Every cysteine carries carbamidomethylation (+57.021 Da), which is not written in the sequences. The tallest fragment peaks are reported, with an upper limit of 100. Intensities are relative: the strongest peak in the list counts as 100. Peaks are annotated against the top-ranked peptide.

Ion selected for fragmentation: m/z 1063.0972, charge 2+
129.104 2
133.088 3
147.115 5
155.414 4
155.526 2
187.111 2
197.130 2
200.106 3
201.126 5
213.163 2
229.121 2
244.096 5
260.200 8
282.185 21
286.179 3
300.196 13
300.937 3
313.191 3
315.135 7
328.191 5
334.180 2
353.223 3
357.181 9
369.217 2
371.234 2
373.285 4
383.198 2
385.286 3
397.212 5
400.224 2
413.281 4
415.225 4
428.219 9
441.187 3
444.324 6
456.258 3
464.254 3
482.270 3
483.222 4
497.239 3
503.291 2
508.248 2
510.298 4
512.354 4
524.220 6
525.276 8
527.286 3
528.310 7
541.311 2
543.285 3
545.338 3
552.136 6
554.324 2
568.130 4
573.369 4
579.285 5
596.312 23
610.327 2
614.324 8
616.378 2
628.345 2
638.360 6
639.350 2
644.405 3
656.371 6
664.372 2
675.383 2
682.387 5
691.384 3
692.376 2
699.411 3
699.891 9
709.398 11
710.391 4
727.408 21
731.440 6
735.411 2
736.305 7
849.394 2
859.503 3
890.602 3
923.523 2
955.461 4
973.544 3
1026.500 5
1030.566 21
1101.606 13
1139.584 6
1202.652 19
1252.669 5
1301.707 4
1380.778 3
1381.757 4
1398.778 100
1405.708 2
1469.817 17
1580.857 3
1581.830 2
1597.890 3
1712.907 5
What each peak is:
1398.78 → y14
282.19 → b3-H2O
727.41 → b7
1030.57 → y10
1202.65 → y12
1469.82 → y15
1101.61 → y11
300.20 → b3
709.40 → b7-H2O
357.18 → int(LDQ)
428.22 → int(LDQA)
699.89 → y14(2+)
260.20 → y2
315.14 → int(DQA)
528.31 → b5
731.44 → y7
638.36 → b6-H2O
656.37 → b6
444.32 → y4
1712.91 → y17
244.10 → int(DQ)
147.12 → y1
328.19 → int(VLD)
201.13 → b2
413.28 → b4
415.23 → int(SVLD)
373.29 → y3
510.30 → b5-H2O
1381.76 → y14-NH3
573.37 → y5
973.54 → y9
385.29 → a4
644.41 → y6
1380.78 → y14-H2O
691.38 → y14-NH3(2+)
699.41 → a7
1580.86 → y16-NH3
859.50 → y8
200.11 → int(QA)
735.41 → y15(2+)
213.16 → int(VL)
187.11 → int(SV)
129.10 → y1-H2O
197.13 → int(PV)
229.12 → int(LD)
369.22 → int(APVT)
923.52 → b9
Top hit: LSVLDQAPVTAGNQSAEAIIK
Reliability: 0.99
Calculated monoisotopic mass: 2124.1426 Da
Precursor error: +17.5 ppm
Intensity explained: 67%
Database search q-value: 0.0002
Source protein: LLM class flavin-dependent oxidoreductase (CKN69_04620, A0A2R8A434)
Position in protein: 3-23
Observed mass: 2124.180 Da

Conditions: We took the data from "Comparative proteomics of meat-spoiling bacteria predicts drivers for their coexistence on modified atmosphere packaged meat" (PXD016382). Sample conditions: material: bacterial cells; medium: meat simulation medium; time: exponential growth phase. The proteins had been digested by trypsin. Instrument = Q Exactive HF-X; fragmentation = HCD.